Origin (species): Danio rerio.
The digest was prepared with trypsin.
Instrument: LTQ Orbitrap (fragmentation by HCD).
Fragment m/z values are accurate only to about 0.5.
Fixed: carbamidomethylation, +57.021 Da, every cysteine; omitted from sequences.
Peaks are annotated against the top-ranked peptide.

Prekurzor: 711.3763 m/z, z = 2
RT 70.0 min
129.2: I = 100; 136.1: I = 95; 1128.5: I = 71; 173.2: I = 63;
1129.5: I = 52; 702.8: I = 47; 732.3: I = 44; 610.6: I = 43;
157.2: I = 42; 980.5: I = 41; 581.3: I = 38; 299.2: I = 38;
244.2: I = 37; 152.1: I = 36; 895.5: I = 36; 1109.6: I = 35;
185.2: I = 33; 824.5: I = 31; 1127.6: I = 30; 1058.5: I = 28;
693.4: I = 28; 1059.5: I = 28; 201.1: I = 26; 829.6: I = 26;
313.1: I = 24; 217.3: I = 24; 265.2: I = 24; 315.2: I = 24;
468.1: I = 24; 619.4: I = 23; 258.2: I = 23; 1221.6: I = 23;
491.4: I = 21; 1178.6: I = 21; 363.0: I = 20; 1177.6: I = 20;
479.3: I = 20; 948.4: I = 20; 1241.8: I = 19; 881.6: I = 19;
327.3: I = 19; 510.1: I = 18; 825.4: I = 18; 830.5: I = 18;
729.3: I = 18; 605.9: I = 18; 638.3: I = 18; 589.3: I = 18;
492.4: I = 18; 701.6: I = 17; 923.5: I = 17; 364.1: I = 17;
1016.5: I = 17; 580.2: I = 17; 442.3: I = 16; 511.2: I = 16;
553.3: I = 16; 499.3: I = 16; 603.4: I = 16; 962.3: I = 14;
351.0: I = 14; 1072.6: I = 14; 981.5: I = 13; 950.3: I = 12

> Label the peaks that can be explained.
244.2 -> y2, 315.2 -> y3, 824.5 -> y7, 923.5 -> y8, 980.5 -> y9, 1109.6 -> y10, 619.4 -> y11 2+, 185.2 -> b2, 313.1 -> b3, 442.3 -> b4, 499.3 -> b5, 1178.6 -> b11, 589.3 -> y5-NH3, 581.3 -> b6-NH3, 157.2 -> a2, 702.8 -> prec-H2O 2+, 136.1 -> imm. Y, 825.4 -> y7 isotope, 981.5 -> y9 isotope

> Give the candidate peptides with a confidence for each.
ALQEGVAFQYAKP
Est. probability: 99%
Other candidates: n/a

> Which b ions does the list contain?
b2, b3, b4, b5 and b11.

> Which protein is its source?
Vitellogenin 6 precursor (vtg6, A0A8M1NG90), residues 781 to 793 (shared; other genes: 3).

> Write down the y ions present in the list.
y2, y3, y7, y8, y9, y10 and y11.